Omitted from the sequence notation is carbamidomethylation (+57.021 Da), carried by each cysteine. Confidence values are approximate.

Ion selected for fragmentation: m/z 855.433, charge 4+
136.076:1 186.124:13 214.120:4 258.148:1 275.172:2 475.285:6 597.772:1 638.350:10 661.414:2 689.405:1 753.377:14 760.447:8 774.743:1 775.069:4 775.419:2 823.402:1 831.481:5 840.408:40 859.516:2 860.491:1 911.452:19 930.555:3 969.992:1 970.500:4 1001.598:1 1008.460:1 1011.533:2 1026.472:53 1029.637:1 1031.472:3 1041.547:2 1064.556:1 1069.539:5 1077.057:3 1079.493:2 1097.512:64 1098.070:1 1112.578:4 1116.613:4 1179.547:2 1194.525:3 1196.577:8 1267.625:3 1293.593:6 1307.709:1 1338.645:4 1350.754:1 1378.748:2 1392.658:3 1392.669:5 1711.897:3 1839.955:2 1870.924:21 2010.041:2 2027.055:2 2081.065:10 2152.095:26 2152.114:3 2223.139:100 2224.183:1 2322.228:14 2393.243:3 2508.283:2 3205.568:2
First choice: NVADDTAKGEYIVPRPQPLSAVADASDYSLQK
Chance of being right: 0.90
Could also be: none in contention
PTMs: none | Calculated monoisotopic mass: 3417.7052 Da | Protein match: Outer membrane protein assembly factor BamC (bamC, A0A423P0V8) | Position in protein: 67-98 | Species: Pseudomonas fluorescens | Measured neutral mass: 3417.703 Da | Order taken from the database: N1-V2, A3-S20, S29-L30, Q31-K32
Marked peaks: 136.08 immonium Y | 186.12 a2 | 214.12 b2 | 258.15 y2-NH3 | 275.17 y2 | 475.29 y4 | 638.35 y5 | 689.41 int PRPQPL | 753.38 y6 | 774.74 b22+++ | 840.41 y7 | 911.45 y8 | 1008.46 y9-H2O | 1026.47 y9 | 1079.49 y10-H2O | 1097.51 y10 | 1179.55 y11-NH3 | 1196.58 y11 | 1267.63 y12 | 2152.10 b20 | 2223.14 b21 | 2322.23 b22 | 2393.24 b23 | 2508.28 b24 | 3205.57 y30

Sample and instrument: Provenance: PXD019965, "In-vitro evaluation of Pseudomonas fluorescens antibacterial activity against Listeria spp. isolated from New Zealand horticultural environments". The sample derives from Pseudomonas fluorescens. Sample conditions: material: cells; medium: BHI broth; time: 24 h growth; extract: whole-cell lysate, tryptic digest. For digestion, trypsin was used. Spectra from TripleTOF 6600.